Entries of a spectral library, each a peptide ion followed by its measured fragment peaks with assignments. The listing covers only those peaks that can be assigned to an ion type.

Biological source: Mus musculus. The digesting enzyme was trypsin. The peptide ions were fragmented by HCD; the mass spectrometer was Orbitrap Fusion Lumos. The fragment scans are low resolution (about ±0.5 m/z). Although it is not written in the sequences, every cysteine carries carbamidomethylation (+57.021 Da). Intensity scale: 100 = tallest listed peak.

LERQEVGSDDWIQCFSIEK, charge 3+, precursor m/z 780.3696
mz=120.07 int=26 = imm. F
mz=147.11 int=40 = y1+
mz=159.09 int=83 = imm. W
mz=215.20 int=18 = a2+
mz=243.14 int=30 = b2+
mz=258.18 int=22 = y2-H2O+
mz=476.35 int=34 = y4+
mz=510.26 int=20 = b4-NH3+
mz=527.25 int=27 = b4+
mz=565.32 int=20 = b10++
mz=605.82 int=19 = y9++
mz=623.37 int=24 = y5+
mz=656.36 int=21 = b5+
mz=658.43 int=38 = b11++
mz=755.33 int=32 = b6+
mz=756.32 int=18 = b6+ isotope
mz=783.35 int=66 = y6+
mz=784.27 int=19 = y6+ isotope
mz=812.35 int=21 = b7+
mz=911.39 int=100 = y7+
mz=912.40 int=37 = y7+ isotope
mz=1032.55 int=57 = b17++
Chance of being right: 0.99

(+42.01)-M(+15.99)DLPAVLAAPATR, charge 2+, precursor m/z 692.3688
mz=190.10 int=47 = b1+
mz=277.09 int=10 = a2+
mz=305.08 int=66 = b2+
mz=347.27 int=8 = y3+
mz=390.15 int=17 = a3+
mz=418.01 int=17 = b3+
mz=444.14 int=28 = y4+
mz=515.24 int=17 = y5+ or b4+
mz=586.16 int=35 = b5+ or y6+
mz=699.30 int=23 = y7+
mz=798.57 int=20 = y8+ or b7+
mz=966.50 int=100 = y10+
mz=967.51 int=37 = y10+ isotope
Chance of being right: 0.99

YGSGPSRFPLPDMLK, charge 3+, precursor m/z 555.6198
mz=120.10 int=14 = imm. F
mz=129.13 int=9 = y1-H2O+
mz=136.13 int=100 = imm. Y
mz=147.11 int=19 = y1+
mz=193.10 int=8 = a2+
mz=221.09 int=24 = b2+
mz=260.19 int=6 = y2+
mz=290.22 int=41 = b3-H2O+
mz=308.04 int=5 = b3+
mz=391.21 int=12 = y3+
mz=481.22 int=13 = y8++
mz=549.23 int=5 = b6+
mz=603.31 int=24 = y5+
mz=604.27 int=9 = y5+ isotope
mz=650.72 int=16 = y11++
mz=679.58 int=26 = y12++
mz=723.07 int=56 = y13++
mz=742.56 int=13 = y14-H2O++
mz=751.33 int=65 = y14++
mz=813.33 int=5 = y7+
Chance of being right: 0.95

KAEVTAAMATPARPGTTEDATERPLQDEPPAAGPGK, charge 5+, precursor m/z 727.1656
mz=104.10 int=22 = imm. M
mz=129.08 int=20 = y1-H2O+
mz=147.09 int=10 = y1+
mz=347.89 int=63 = y8++
mz=358.22 int=24 = y4+
mz=428.19 int=9 = b4+
mz=429.21 int=20 = y5+
mz=500.24 int=8 = y6+
mz=529.20 int=10 = b5+
mz=597.31 int=40 = y7+
mz=598.35 int=11 = y7+ isotope
mz=600.34 int=27 = b6+
mz=601.26 int=13 = b6+ isotope
mz=671.31 int=75 = b7+
mz=672.31 int=33 = b7+ isotope
mz=694.31 int=61 = y8+
mz=695.23 int=30 = y8+ isotope
mz=802.34 int=44 = b8+
mz=803.38 int=26 = b8+ isotope
mz=823.34 int=12 = y9+
mz=873.45 int=32 = b9+
mz=874.41 int=20 = b9+ isotope
mz=920.83 int=100 = y27+++
mz=938.47 int=45 = y10+
mz=944.51 int=92 = y28+++
Chance of being right: 0.99

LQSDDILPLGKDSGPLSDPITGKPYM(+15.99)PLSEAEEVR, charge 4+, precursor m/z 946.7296
mz=242.07 int=100 = b2+
mz=274.11 int=40 = y2+
mz=403.28 int=37 = y3+
mz=514.20 int=26 = y4-H2O+
mz=515.41 int=28 = y9++
mz=559.21 int=46 = b5+
mz=603.11 int=29 = y5+
mz=644.22 int=27 = a6+
mz=672.42 int=41 = b6+
mz=732.45 int=25 = y6+
mz=785.24 int=40 = b7+
mz=819.33 int=79 = y7+
mz=825.53 int=38 = b16++
mz=930.71 int=62 = y26+++
mz=967.23 int=88 = y17++
mz=1029.59 int=24 = y9+
Chance of being right: 0.99